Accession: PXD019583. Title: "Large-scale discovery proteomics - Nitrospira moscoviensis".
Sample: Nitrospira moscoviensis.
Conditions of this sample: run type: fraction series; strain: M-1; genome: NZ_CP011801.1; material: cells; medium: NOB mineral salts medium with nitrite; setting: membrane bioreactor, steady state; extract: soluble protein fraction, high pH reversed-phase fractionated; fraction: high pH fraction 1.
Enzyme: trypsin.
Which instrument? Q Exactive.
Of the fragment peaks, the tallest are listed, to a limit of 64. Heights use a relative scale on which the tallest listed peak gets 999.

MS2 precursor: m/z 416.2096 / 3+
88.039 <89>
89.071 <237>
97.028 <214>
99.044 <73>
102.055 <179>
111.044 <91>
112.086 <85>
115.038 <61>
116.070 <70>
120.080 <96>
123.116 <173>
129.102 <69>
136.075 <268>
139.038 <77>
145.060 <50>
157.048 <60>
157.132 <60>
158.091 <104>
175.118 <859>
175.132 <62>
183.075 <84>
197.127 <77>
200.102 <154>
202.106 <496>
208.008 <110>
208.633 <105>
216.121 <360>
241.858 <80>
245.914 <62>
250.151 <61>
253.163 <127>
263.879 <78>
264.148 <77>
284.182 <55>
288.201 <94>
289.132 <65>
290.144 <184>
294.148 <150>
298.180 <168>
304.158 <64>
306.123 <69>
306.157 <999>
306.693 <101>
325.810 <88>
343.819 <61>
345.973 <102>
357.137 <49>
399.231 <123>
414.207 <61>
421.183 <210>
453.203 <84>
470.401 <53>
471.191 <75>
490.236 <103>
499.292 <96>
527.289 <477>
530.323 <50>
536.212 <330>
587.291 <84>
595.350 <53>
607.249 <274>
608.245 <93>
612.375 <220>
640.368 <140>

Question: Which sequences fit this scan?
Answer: IREQLADDMR
Certainty: 0.99

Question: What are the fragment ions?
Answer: D immonium = 88.04 | E immonium = 102.06 | R-NH3 immonium = 112.09 | y1-NH3 = 158.09 | y1 = 175.12 | b2-NH3 = 253.16 | b4++ = 264.15 | y2-NH3 = 289.13 | y2 = 306.16 | b3 = 399.23 | int. REQ = 414.21 | y3 = 421.18 | a4 = 499.29 | b4 = 527.29 | y4 = 536.21 | y5 = 607.25 | a5 = 612.38 | b5 = 640.37

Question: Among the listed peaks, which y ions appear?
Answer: y1, y2, y3, y4 and y5.